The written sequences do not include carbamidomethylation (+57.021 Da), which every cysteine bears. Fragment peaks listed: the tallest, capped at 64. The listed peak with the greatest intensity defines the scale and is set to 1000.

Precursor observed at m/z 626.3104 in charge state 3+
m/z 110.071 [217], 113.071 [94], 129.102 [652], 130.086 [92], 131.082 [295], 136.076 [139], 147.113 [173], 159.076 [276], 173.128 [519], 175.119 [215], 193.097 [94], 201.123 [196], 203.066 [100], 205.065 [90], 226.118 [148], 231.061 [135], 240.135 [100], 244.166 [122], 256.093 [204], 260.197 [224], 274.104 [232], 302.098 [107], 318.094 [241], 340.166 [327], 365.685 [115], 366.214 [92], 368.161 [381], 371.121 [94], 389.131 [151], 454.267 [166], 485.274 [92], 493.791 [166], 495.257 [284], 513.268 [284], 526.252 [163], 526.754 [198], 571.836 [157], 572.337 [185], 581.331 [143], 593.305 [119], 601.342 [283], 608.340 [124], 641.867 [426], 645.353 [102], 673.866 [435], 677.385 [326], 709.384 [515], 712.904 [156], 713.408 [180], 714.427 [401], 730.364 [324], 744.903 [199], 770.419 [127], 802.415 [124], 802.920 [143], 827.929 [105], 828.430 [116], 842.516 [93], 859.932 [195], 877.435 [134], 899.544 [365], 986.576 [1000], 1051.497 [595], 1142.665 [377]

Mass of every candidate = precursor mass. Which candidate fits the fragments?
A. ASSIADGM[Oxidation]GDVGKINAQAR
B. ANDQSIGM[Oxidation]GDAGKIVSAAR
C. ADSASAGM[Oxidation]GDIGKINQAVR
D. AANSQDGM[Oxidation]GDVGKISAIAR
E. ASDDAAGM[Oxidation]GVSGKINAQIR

E, peptide ASDDAAGM[Oxidation]GVSGKINAQIR. How many b and y ions does each candidate match? 3 for A, 1 for B, 3 for C, 1 for D and 18 for E.

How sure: firm, 99%
Annotation: 131.082 a2 | 159.076 b2 | 175.119 y1 | 203.066 int(SD) | 205.065 int(GM[Oxidation]) | 231.061 int(DD) | 256.093 b3-H2O | 274.104 b3 | 302.098 int(DDA) | 318.094 int(SDD) | 371.121 b4-H2O | 389.131 b4 | 485.274 y9-NH3++ | 493.791 y9++ | 571.836 y11++ | 572.337 y11++ M+1 | 601.342 y5 | 641.867 y13-CH4SO++ | 645.353 y12++ | 673.866 y13++ | 677.385 y14-CH4SO++ | 709.384 y14++ | 712.904 y15-CH4SO++ | 713.408 y15-CH4SO++ M+1 | 714.427 y6 | 744.903 y15++ | 770.419 y16-CH4SO++ | 802.415 y16++ | 802.920 y16++ M+1 | 827.929 y17-CH4SO++ | 828.430 y17-CH4SO++ M+1 | 842.516 y7 | 859.932 y17++ | 899.544 y8 | 986.576 y9 | 1142.665 y11